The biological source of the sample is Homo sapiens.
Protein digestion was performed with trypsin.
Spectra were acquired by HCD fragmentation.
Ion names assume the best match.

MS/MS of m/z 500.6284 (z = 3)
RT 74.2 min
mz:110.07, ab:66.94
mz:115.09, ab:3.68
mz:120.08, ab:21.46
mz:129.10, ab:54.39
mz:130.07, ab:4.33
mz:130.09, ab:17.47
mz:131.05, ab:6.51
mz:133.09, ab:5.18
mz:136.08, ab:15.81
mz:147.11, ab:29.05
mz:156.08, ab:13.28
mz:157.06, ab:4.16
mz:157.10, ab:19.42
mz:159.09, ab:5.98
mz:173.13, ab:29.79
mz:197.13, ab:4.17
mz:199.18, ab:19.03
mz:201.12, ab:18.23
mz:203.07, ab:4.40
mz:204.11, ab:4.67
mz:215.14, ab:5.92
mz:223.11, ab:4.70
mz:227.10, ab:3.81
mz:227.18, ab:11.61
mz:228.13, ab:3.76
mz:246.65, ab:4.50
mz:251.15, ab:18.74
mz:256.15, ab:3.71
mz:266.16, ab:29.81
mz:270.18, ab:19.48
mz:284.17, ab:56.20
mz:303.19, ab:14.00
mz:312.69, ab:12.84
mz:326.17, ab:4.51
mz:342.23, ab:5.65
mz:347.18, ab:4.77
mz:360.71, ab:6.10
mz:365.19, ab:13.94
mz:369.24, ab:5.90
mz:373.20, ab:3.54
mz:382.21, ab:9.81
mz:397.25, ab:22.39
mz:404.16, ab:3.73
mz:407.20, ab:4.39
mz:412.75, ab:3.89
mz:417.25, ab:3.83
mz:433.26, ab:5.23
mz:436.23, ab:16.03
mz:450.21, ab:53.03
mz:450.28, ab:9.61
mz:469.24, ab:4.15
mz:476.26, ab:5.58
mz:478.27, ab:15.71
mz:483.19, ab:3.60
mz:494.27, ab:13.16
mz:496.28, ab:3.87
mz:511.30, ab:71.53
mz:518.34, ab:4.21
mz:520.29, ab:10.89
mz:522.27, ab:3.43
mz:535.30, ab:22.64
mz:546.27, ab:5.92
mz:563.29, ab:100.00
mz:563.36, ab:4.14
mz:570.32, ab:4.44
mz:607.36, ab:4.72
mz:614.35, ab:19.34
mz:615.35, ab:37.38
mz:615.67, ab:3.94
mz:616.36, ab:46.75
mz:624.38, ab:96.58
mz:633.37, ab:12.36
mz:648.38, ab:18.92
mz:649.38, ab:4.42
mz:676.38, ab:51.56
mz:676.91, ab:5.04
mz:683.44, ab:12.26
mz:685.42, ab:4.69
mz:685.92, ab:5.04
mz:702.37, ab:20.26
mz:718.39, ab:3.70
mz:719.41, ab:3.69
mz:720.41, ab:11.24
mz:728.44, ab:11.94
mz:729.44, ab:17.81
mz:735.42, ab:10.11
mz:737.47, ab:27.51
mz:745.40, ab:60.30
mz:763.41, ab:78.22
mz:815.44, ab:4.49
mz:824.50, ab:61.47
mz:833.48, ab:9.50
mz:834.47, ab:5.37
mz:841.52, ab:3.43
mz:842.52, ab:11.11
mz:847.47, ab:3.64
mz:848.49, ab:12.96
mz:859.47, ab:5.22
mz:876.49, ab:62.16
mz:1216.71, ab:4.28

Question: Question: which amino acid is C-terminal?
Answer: K, that is, lysine.

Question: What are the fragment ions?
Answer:
- y1, 147.11
- y2, 284.17
- y3, 397.25
- y4, 511.30
- y4^2, 256.15
- y5, 624.38
- y5^2, 312.69
- y6, 737.47
- y6^2, 369.24
- y7, 824.50
- y7^2, 412.75
- y11^2, 685.42
- b1, 131.05
- b3, 450.21
- b4, 563.29
- b5, 676.38
- b6, 763.41
- b6^2, 382.21
- b7, 876.49
- b10, 1216.71
- y1-H2O, 129.10
- y1-NH3, 130.09
- y2-H2O, 266.16
- y4-NH3, 494.27
- y5-NH3, 607.36
- y11-NH3^2, 676.91
- b4-NH3, 546.27
- b6-H2O, 745.40
- b6-H2O^2, 373.20
- b7-NH3, 859.47
- a4, 535.30
- a5, 648.38
- a6, 735.42
- a7, 848.49
- internal IS-CO, 173.13
- internal LI-CO, 199.18
- internal IS, 201.12
- internal LI, 227.18
- internal LN, 228.13
- internal LH, 251.15
- internal NLH, 365.19
- internal YRL, 433.26
- internal LNLH, 478.27
- imm(H), 110.07
- imm(Y), 136.08
- y11^2 M+1, 685.92

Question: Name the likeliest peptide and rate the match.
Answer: [+43.0058]-SYRLISLLNLHK [almost certain, 99%]